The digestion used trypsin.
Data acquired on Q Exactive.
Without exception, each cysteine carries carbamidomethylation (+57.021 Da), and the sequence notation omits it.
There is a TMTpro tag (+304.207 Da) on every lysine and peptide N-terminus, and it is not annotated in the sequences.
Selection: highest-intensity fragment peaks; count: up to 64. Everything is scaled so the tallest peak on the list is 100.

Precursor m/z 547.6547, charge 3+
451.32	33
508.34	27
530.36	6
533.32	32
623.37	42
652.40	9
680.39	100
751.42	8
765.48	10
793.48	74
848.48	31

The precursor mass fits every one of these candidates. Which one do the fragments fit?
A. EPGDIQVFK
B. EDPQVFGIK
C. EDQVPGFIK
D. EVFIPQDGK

D; EVFIPQDGK.

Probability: 99%
Annotation: 451.32 y1, 508.34 y2, 533.32 b2, 623.37 y3, 652.40 a3, 680.39 b3, 751.42 y4, 765.48 a4, 793.48 b4, 848.48 y5